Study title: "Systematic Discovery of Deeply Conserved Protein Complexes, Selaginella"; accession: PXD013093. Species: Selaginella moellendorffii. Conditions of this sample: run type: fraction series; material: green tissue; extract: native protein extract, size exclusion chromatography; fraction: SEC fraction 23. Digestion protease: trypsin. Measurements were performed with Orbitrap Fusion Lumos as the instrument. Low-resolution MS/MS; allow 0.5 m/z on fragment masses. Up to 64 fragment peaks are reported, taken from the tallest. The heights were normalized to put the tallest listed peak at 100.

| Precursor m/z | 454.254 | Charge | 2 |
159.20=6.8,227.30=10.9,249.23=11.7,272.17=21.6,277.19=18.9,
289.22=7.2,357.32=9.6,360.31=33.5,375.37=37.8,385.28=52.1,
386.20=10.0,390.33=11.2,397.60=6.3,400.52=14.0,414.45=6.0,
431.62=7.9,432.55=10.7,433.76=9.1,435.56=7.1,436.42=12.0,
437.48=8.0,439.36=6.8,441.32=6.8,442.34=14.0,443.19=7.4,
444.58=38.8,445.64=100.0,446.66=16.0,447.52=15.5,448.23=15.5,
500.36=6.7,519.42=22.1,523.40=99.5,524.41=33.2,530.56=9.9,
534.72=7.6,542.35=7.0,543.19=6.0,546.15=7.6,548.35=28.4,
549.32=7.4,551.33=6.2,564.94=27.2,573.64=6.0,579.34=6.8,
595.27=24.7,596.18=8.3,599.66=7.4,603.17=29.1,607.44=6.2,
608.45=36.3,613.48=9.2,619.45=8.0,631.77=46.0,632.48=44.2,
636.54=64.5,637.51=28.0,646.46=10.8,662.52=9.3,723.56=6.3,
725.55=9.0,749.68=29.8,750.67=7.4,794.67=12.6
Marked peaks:
b2: 159.20
b3: 272.17
y2: 289.22
y3: 360.31
y6++: 375.37
b4: 385.28
b4 13C: 386.20
precursor-H2O++: 445.64
y4: 523.40
y4 13C: 524.41
b5: 548.35
b5 13C: 549.32
b6: 619.45
y5: 636.54
y5 13C: 637.51
y6: 749.68
y6 13C: 750.67
Interpretation: SALLYANR
Probability correct: 98%
Mods: none
Molecular formula: C40H66N12O12
Explained intensity: 47%
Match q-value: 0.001
Protein: STI1 domain-containing protein (SELMODRAFT_99680, D8RQX3)
Neutral mass: 906.493 Da